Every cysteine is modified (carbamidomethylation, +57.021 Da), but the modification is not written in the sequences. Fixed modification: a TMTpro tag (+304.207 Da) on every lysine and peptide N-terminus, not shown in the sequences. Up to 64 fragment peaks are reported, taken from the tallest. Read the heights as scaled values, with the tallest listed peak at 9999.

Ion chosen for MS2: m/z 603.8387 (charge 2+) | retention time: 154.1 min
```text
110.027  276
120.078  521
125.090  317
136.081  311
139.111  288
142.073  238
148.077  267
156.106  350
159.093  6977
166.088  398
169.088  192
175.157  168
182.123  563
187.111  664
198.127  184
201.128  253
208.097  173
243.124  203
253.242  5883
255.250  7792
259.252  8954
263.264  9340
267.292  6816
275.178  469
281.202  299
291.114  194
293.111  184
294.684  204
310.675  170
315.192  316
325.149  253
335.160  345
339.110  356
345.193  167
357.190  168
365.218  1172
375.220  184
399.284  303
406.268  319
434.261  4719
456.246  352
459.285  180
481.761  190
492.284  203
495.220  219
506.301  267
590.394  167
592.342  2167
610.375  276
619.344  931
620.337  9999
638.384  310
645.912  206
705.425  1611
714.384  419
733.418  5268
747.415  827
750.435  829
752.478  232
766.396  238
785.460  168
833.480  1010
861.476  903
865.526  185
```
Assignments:
434.261: b1 +E
620.337: b2 +W
733.418: b3 +L
861.476: b4 +Q
456.246: y4-H2O
406.268: a1
592.342: a2
705.425: a3
833.480: a4
159.093: imm. W
Candidates:
1. EWLQVDL (confidence 75%)
Neutral mass: 1205.663 Da

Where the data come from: Species: Cricetulus griseus. Conditions of this sample: run type: fraction series; strain: CHO-K1 GS; material: cells; extract: tryptic peptides, high pH reversed-phase fraction; fraction: fraction 2. Digestion was done with trypsin. Acquisition instrument: timsTOF Pro.